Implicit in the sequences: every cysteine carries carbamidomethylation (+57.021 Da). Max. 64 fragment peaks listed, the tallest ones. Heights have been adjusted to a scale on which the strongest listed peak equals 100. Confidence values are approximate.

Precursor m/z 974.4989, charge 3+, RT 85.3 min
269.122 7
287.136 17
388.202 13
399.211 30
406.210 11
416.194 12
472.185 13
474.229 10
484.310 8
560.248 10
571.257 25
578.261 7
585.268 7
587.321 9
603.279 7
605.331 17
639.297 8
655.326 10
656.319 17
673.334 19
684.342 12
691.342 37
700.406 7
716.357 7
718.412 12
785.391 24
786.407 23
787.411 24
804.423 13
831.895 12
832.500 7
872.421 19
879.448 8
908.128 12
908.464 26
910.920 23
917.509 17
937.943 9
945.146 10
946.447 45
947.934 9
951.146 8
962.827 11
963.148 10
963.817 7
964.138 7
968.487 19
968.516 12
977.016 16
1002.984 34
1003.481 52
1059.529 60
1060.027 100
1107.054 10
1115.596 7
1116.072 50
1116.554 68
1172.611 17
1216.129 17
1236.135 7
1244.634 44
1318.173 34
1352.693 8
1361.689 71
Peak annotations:
399.211	y3
571.257	y5
684.342	y6
785.391	y7
872.421	y8
1116.554	y10
831.895	y15(2+)
910.920	y17(2+)
946.447	y18(2+)
1002.984	y19(2+)
1059.529	y20(2+)
1116.072	y21(2+)
1172.611	y22(2+)
1216.129	y23(2+)
1244.634	y24(2+)
1318.173	y25(2+)
1361.689	y26(2+)
908.128	y26(3+)
287.136	b3
578.261	b6
691.342	b7
804.423	b8
917.509	b9
937.943	y18-17(2+)
1107.054	y21-18(2+)
1236.135	y24-17(2+)
1352.693	y26-18(2+)
269.122	b3-18
416.194	b4-18
560.248	b6-18
673.334	b7-18
786.407	b8-18
787.411	b8-17
1060.027	b21-18(2+)
968.487	prec-18(3+)
908.464	y26(3+) iso1
1003.481	y19(2+) iso1
Interpretation: AQSFGSLILLASASSDKQ(+0.98)LMSTIGDHSR, probable
Mods: deamidation on Q18 | Elemental formula: C124H205N35O44S | Monoisotopic mass: 2920.4600 Da | Precursor mass error: +5.1 ppm | Share of listed intensity explained: 79% | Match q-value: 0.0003 | From protein: Coatomer subunit beta' (EDS130_LOCUS9459, A0A813Z7S6) | Protein positions: 694-721 | Residues the ladder does not order: A1-Q2, S12-A13, S14-Q18, L19-M20, G24-D25, H26-R28

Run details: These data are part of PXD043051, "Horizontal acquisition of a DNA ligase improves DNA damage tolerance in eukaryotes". Biological source: Adineta vaga. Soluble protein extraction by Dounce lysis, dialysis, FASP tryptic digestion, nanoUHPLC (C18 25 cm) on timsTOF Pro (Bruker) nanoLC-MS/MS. The sample: material: whole animal soluble protein extract. Digestion of the proteins employed trypsin. Data were collected on timsTOF Pro.